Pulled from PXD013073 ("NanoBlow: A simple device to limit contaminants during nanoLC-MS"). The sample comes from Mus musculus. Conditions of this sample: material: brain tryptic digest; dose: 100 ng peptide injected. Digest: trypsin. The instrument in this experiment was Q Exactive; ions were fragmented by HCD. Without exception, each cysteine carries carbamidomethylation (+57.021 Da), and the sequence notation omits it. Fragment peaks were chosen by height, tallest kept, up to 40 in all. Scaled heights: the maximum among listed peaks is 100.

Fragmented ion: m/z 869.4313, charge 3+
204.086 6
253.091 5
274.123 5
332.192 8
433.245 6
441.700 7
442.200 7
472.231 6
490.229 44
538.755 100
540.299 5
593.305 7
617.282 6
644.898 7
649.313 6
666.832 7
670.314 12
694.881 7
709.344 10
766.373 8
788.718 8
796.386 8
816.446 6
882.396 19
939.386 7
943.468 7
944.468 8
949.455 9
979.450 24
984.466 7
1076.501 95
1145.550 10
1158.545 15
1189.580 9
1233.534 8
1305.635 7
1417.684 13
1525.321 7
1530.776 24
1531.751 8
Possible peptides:
1. SSSTGNLLDKDDLALPPPDYGTSSR | 90%
Modified residues: none; Molecular formula: C110H176N30O43; Theoretical neutral mass: 2605.2508 Da; Precursor mass error: +8.2 ppm; Cleavages seen: 6 of 24
Marked peaks: y8 2+ (441.700) | y8 2+ 13C (442.200) | y9 2+ (490.229) | y10 2+ (538.755) | b12 2+ (617.282) | y6 (670.314) | b14 2+ (709.344) | y8 (882.396) | y9 (979.450) | y10 (1076.501) | y11 (1189.580) | b14 (1417.684) | b15 (1530.776)